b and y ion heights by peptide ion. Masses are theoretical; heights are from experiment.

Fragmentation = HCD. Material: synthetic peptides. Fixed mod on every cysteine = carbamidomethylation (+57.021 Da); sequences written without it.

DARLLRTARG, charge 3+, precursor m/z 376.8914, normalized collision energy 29
> 187.071 11.5 b2
> 202.616 5.3 y4^2
> 228.632 1.5 b4^2
> 232.140 3.1 y2
> 280.667 17.8 y5^2
> 303.178 25.2 y3
> 337.209 44.7 y6^2
> 343.172 21.0 b3
> 363.224 28.7 b6^2
> 393.751 100.0 y7^2
> 404.225 75.2 y4
> 413.748 3.4 b7^2
> 449.267 10.4 b8^2
> 456.257 31.1 b4
> 569.341 10.3 b5

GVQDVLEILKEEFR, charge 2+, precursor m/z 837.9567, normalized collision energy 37
> 157.097 21.2 b2
> 175.119 15.9 y1
> 285.156 18.6 b3
> 322.187 45.7 y2
> 400.183 47.7 b4
> 451.230 21.8 y3
> 467.771 2.4 y7^2
> 499.251 13.2 b5
> 532.293 3.7 y8^2
> 580.273 23.7 y4
> 588.835 6.6 y9^2
> 612.335 4.6 b6
> 638.369 5.0 y10^2
> 695.882 1.9 y11^2
> 708.367 42.0 y5
> 741.378 4.4 b7
> 750.901 6.9 b13^2
> 759.912 3.8 y12^2
> 821.452 57.4 y6
> 854.462 1.2 b8
> 934.536 60.5 y7
> 1063.578 78.7 y8
> 1176.662 100.0 y9
> 1275.731 26.7 y10
> 1390.758 36.8 y11
> 1500.794 0.9 b13
> 1518.816 7.2 y12

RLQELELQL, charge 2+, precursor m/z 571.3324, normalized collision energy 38
> 132.102 6.7 y1
> 260.160 3.5 y2
> 264.150 1.2 b4^2
> 270.192 1.9 b2
> 320.692 0.8 b5^2
> 373.245 0.6 y3
> 385.214 0.4 b6^2
> 398.251 4.8 b3
> 527.294 27.5 b4
> 640.378 19.1 b5
> 769.420 100.0 b6
> 882.504 16.9 b7
> 1010.563 5.0 b8

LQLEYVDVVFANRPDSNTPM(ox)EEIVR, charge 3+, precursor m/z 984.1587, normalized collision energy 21
> 175.119 2.1 y1
> 242.150 100.0 b2
> 274.187 0.9 y2
> 355.234 26.6 b3
> 387.271 0.6 y3
> 445.226 1.4 y7^2
> 484.277 22.3 b4
> 647.340 16.7 b5
> 702.327 4.7 y12^2
> 746.408 16.7 b6
> 774.414 4.3 b13^2
> 780.378 7.5 y13^2
> 837.399 14.3 y14^2
> 861.435 7.5 b7
> 872.918 21.6 y15^2
> 880.454 1.1 b15^2
> 889.445 5.5 y7
> 946.452 49.6 y16^2
> 960.504 11.3 b8
> 990.492 1.1 y8
> 995.986 40.8 y17^2
> 1031.516 2.3 b18^2
> 1045.520 12.8 y18^2
> 1059.572 9.6 b9
> 1103.034 57.1 y19^2
> 1104.535 3.2 y9
> 1152.568 43.1 y20^2
> 1153.560 24.1 b20^2
> 1191.567 2.5 y10
> 1206.641 3.6 b10
> 1234.100 44.2 y21^2
> 1277.678 2.2 b11
> 1298.621 40.4 y22^2
> 1339.144 0.6 b23^2
> 1355.163 84.9 y23^2
> 1403.647 3.3 y12
> 1419.192 0.7 y24^2
> 1547.822 1.0 b13

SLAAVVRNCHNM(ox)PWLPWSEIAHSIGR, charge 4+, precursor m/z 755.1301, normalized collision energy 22
> 175.119 18.1 y1
> 201.123 43.8 b2
> 272.160 16.3 b3
> 320.680 13.5 y6^2
> 343.198 21.5 b4
> 377.222 12.0 y7^2
> 432.257 30.5 y4
> 442.266 17.3 b5
> 485.259 12.9 y9^2
> 554.788 20.2 b10^2
> 569.315 33.1 y5
> 611.809 24.7 b11^2
> 626.825 33.6 y11^2
> 637.317 13.0 y16^3
> 640.353 39.6 y6
> 685.327 100.0 b12^2
> 733.853 20.9 b13^2
> 793.389 23.9 b20^3
> 824.933 48.0 y14^2
> 859.418 26.4 y21^3
> 883.435 71.7 b15^2
> 892.441 45.7 y22^3
> 898.451 19.1 y15^2
> 916.120 27.0 y23^3
> 939.799 28.8 y24^3
> 969.511 18.0 y9
> 1133.038 33.3 b19^2

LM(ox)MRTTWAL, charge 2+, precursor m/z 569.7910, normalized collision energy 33
> 132.102 100.0 y1
> 203.139 65.4 y2
> 261.127 13.9 b2
> 468.725 19.5 b7^2
> 548.268 11.4 b4
> 750.364 79.9 b6
> 936.443 74.1 b7
> 1007.480 53.7 b8
> 1025.491 16.1 y8

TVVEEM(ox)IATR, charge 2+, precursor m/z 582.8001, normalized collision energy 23
> 175.119 3.3 y1
> 201.123 58.6 b2
> 276.167 8.5 y2
> 300.192 15.0 b3
> 347.204 8.1 y3
> 368.687 1.3 y6^2
> 429.234 5.9 b4
> 433.208 1.8 y7^2
> 460.288 4.9 y4
> 482.742 61.8 y8^2
> 532.276 2.9 y9^2
> 558.277 2.1 b5
> 607.323 7.6 y5
> 705.312 2.3 b6
> 736.366 24.2 y6
> 818.396 2.6 b7
> 865.408 48.3 y7
> 889.434 2.2 b8
> 964.477 100.0 y8
> 990.481 0.5 b9
> 1063.545 0.9 y9

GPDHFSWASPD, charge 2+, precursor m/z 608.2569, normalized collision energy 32
> 134.045 0.4 y1
> 155.081 0.3 b2
> 231.098 100.0 y2
> 270.108 0.5 b3
> 318.130 11.9 y3
> 407.167 2.7 b4
> 414.177 0.9 b7^2
> 449.696 0.4 b8^2
> 493.212 0.4 b9^2
> 541.738 0.4 b10^2
> 554.236 7.3 b5
> 641.268 5.4 b6
> 662.278 0.7 y6
> 809.346 2.4 y7
> 827.347 5.4 b7
> 898.384 7.2 b8
> 985.416 14.3 b9

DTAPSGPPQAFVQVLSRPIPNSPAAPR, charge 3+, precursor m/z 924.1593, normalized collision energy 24
> 175.119 4.4 y1
> 217.082 11.1 b2
> 272.172 11.8 y2
> 288.119 10.7 b3
> 385.172 5.4 b4
> 472.204 4.7 b5
> 529.225 18.5 b6
> 626.278 2.4 b7
> 631.852 2.8 y12^2
> 688.394 4.3 y13^2
> 737.928 3.8 y14^2
> 801.957 8.9 y15^2
> 809.426 7.2 y8
> 924.984 100.0 b18^2
> 960.544 12.0 y18^2
> 1073.100 30.8 y20^2
> 1121.626 77.5 y21^2
> 1150.137 36.7 y22^2
> 1193.653 24.0 y23^2
> 1242.180 70.6 y24^2

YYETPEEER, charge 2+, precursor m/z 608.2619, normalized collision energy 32
> 175.119 9.7 y1
> 304.162 12.7 y2
> 327.134 33.8 b2
> 330.153 11.2 y5^2
> 380.677 2.6 y6^2
> 433.204 6.9 y3
> 456.177 8.6 b3
> 557.224 3.1 b4
> 562.247 4.4 y4
> 659.299 83.7 y5
> 760.347 53.9 y6
> 889.390 100.0 y7
> 1052.453 20.1 y8

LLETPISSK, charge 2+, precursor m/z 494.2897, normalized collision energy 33
> 147.113 3.1 y1
> 227.175 38.9 b2
> 234.145 5.1 y2
> 266.160 4.4 y5^2
> 316.684 1.1 y6^2
> 321.177 30.3 y3
> 356.218 4.5 b3
> 434.261 2.9 y4
> 437.748 1.3 y8^2
> 457.266 1.9 b4
> 531.314 63.3 y5
> 554.318 0.7 b5
> 632.361 37.9 y6
> 761.404 100.0 y7
> 874.488 28.6 y8

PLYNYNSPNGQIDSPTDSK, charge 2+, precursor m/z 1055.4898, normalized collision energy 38
> 147.113 7.8 y1
> 211.144 95.1 b2
> 234.145 54.8 y2
> 349.172 12.2 y3
> 374.207 27.9 b3
> 488.250 30.0 b4
> 547.272 100.0 y5
> 634.304 84.3 y6
> 749.331 46.9 y7
> 862.415 32.2 y8
> 1047.495 26.2 y10
> 1161.538 8.0 y11
> 1258.591 11.4 y12

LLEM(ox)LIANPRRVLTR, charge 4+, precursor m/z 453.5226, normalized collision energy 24
> 175.119 0.3 y1
> 227.175 13.9 b2
> 299.863 0.1 y7^3
> 322.714 0.2 y5^2
> 337.877 0.5 y8^3
> 356.218 0.9 b3
> 361.556 1.9 y9^3
> 399.251 3.7 y10^3
> 436.946 6.5 y11^3
> 485.957 14.5 y12^3
> 488.319 0.1 y4
> 503.253 0.5 b4
> 528.972 100.0 y13^3
> 541.831 0.3 y9^2
> 546.324 0.2 b14^3
> 566.666 29.3 y14^3
> 598.373 0.2 y10^2
> 616.337 0.1 b5
> 654.915 0.4 y11^2
> 728.432 0.1 y12^2
> 729.422 0.1 b6

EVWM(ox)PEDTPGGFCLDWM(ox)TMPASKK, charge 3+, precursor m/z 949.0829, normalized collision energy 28
> 147.113 9.6 y1
> 229.118 13.1 b2
> 415.198 45.1 b3
> 530.330 75.3 y5
> 548.270 8.5 y9^2
> 562.233 22.8 b4
> 661.370 16.1 y6
> 762.418 11.2 y7
> 909.453 19.0 y8
> 921.423 44.8 y16^2
> 971.947 17.7 y17^2
> 1029.460 12.7 y18^2
> 1095.533 26.8 y9
> 1142.508 100.0 y20^2
> 1210.559 15.7 y10
> 1216.026 12.7 y21^2
> 1483.674 8.0 y12